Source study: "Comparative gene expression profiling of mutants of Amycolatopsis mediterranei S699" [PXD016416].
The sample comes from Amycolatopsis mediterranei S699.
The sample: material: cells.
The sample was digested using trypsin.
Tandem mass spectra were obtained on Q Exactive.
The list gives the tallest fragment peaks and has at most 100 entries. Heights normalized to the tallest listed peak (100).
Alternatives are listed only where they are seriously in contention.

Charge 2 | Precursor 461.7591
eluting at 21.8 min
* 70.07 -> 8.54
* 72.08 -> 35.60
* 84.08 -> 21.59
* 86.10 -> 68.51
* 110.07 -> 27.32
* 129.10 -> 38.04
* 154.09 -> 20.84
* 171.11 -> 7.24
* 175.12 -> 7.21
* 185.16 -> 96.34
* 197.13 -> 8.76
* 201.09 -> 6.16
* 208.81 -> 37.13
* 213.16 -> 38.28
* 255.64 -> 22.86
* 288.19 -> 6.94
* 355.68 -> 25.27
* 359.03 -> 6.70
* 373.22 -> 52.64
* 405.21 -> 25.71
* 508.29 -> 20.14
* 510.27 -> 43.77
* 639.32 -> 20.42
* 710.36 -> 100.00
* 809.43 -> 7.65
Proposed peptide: LVAEHPTR, 99%
Mods: none
Chemical formula: C40H67N13O12
Precursor error: +0.5 ppm
Matched intensity: 79%
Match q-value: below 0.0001
Source protein: Haloalkane dehalogenase (RAM_00970, A0A9R0NQB9)
Residues: 133-140
Organism: Amycolatopsis mediterranei
Measured neutral mass: 921.504 Da
Peak identities: imm. P = 70.07, imm. V = 72.08, imm. L/I = 86.10, imm. H = 110.07, internal VA = 171.11, y1 = 175.12, a2 = 185.16, internal AE = 201.09, b2 = 213.16, y4++ = 255.64, y6++ = 355.68, y3 = 373.22, y7++ = 405.21, y4 = 510.27, y5 = 639.32, y6 = 710.36, y7 = 809.43